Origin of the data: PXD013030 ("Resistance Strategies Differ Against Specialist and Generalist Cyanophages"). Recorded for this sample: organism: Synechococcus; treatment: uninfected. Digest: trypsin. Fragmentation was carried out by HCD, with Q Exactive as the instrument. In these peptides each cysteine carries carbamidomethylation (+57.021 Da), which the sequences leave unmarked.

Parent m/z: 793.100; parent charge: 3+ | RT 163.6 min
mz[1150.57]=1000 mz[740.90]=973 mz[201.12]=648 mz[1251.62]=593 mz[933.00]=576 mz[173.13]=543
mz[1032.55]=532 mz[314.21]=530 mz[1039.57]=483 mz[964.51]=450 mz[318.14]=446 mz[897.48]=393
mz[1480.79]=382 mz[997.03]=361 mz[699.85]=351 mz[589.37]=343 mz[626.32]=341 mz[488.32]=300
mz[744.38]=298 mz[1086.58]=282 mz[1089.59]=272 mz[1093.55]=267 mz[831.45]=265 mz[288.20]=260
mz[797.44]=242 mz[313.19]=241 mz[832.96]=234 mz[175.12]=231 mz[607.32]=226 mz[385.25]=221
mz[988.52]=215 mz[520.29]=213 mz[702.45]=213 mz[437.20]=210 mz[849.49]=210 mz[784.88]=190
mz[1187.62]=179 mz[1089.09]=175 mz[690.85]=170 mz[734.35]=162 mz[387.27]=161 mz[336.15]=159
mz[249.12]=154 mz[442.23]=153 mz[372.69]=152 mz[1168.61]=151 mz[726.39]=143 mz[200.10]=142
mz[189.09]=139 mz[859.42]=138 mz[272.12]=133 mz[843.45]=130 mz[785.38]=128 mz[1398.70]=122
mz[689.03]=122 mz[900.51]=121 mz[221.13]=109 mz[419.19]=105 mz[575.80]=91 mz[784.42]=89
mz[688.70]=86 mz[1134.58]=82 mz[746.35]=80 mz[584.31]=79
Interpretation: SLLAQAEALPSKEPVVHSFTPR, 99%
PTMs: none
Monoisotopic mass: 2376.2801 Da
Intensity explained: 55%
Measured neutral mass: 2376.278 Da
Residues whose order the peaks leave open: S1-L2, P10-K12, P14-V15, F19-P21
Annotated peaks:
* 173.13 = a2
* 175.12 = y1
* 200.10 = int AQ
* 201.12 = b2
* 221.13 = int FT-CO
* 249.12 = int FT
* 272.12 = int AEA
* 313.19 = int LAQ
* 314.21 = b3
* 372.69 = y6^2
* 385.25 = b4
* 442.23 = int PSKE
* 520.29 = y4
* 607.32 = y5
* 688.70 = y19^3
* 726.39 = y20^3
* 740.90 = y13^2
* 744.38 = y6
* 784.42 = b8
* 797.44 = y14^2
* 832.96 = y15^2
* 843.45 = y7
* 897.48 = y16^2
* 933.00 = y17^2
* 988.52 = y18-NH3^2
* 997.03 = y18^2
* 1032.55 = y19^2
* 1039.57 = y9
* 1089.09 = y20^2
* 1089.59 = y20^2 iso1
* 1168.61 = y10
* 1480.79 = y13
Apparently also in the isolation window: TSFTGEDM(ox)LTTVLR, 2+, precursor 793.89. Ions: b2 189.09, y2 288.20, b3 336.15, y3 387.27, b4 437.20, y4 488.32, y5 589.37, y6 702.45, y7 849.49, y8 964.51, y9 1093.55, y10 1150.57, y11 1251.62, y12 1398.70